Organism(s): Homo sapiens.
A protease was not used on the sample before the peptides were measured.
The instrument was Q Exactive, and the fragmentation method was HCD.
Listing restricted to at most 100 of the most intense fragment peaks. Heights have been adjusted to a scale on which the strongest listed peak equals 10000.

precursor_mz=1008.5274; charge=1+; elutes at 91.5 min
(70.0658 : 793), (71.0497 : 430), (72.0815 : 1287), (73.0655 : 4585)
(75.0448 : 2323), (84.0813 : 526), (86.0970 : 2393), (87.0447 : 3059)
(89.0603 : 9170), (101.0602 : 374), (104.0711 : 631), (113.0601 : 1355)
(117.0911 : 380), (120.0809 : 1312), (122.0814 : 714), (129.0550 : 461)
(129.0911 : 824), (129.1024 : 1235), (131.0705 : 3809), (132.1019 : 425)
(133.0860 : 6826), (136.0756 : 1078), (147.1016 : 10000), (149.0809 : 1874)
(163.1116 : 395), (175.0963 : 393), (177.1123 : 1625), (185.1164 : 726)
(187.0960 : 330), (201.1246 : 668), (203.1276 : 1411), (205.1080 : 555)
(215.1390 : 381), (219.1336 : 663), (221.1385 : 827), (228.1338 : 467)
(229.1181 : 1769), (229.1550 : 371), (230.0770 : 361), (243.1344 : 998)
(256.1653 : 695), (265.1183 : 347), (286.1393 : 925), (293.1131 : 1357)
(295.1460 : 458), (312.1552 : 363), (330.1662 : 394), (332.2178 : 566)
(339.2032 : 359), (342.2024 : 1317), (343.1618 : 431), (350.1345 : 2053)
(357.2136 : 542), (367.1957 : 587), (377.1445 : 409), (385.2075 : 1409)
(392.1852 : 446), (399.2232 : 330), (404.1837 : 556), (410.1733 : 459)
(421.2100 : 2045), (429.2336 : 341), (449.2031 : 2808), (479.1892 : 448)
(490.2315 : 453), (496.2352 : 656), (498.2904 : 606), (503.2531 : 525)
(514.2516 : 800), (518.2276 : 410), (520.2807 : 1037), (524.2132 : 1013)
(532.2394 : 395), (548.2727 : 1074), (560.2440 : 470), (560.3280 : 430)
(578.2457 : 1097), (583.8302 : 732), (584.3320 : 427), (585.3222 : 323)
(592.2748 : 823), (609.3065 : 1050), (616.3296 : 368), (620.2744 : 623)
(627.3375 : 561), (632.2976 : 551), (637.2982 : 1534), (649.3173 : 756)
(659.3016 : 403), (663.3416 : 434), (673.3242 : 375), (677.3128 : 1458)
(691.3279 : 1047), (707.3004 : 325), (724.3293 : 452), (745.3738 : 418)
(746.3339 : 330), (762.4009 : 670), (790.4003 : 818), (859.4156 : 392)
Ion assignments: 132.1019 y(1) | 219.1336 y(2) | 332.2178 y(3) | 560.3280 y(5) | 293.1131 b(2) | 350.1345 b(3) | 449.2031 b(4) | 548.2727 b(5) | 677.3128 b(6) | 790.4003 b(7) | 201.1246 y(2)-18 | 659.3016 b(6)-18 | 859.4156 b(8)-18 | 265.1183 a(2) | 421.2100 a(4) | 649.3173 a(6) | 762.4009 a(7) | 72.0815 imm V | 86.0970 imm L/I | 136.0756 imm Y
Top hit: YEGVVELSL - 0.99
PTMs: none
Elemental formula: C46H73N9O16
Calculated monoisotopic mass: 1007.5175 Da
Error: +2.6 ppm
Matched intensity: 19%
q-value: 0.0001
Protein's organism: Homo sapiens
Precursor neutral mass: 1007.520 Da
Residues the ladder does not order: Y1-E2